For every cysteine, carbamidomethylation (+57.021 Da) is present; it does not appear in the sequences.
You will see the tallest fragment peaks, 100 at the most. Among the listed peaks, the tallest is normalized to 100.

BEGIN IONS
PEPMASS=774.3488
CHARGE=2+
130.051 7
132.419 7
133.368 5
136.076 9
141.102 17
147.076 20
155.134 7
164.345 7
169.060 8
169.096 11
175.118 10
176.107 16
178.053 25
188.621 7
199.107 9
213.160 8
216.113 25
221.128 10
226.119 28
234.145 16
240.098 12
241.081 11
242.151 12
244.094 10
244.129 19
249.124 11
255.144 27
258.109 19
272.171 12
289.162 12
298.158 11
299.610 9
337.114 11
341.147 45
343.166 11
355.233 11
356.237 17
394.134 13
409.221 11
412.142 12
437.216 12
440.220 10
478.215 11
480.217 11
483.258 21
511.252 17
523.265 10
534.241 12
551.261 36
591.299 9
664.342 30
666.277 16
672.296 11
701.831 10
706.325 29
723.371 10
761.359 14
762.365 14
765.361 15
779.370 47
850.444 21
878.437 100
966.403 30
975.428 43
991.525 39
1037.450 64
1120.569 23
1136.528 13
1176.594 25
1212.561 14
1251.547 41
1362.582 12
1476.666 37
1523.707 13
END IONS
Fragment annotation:
y2: 234.15
y4: 478.22
y5: 591.30
y6: 706.33
y8: 966.40
y9: 1037.45
y10: 1136.53
y11: 1251.55
y13: 1476.67
b2: 169.10
b5: 511.25
y12-NH3: 1362.58
a2: 141.10
a5: 483.26
PQD internal: 341.15
Top hit: APQDVAMEDLEDKS [secure, 99%]
Modified residues: none; Monoisotopic mass: 1546.6821 Da; Taxon: Mus musculus; Precursor neutral mass: 1546.683 Da; Residues whose order the peaks leave open: M7-E8, E11-D12, K13-S14

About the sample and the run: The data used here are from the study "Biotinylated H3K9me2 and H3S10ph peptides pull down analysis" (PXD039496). Derived from Mus musculus. Mouse spermatogonial stem cells were differentiated in vitro for 48 h by co-culture with testicular somatic cells, and lysates were used for pull-down with biotinylated histone H3 peptides. Unmodified H3, H3K9me2 and H3S10ph peptide baits (three replicates each) were compared to identify modification-specific binding proteins. Experimental condition: strain: EGFP-SSC cell line; material: spermatogonial stem cell lysate; treatment: H3S10ph peptide bait; time: 48 h differentiation co-culture; extract: biotin-streptavidin peptide pull-down, on-bead digest. Protease used: trypsin. Note that the instrument was Orbitrap Fusion Lumos. Multiply charged fragments may be listed at their singly charged m/z, since the data were charge-deconvoluted.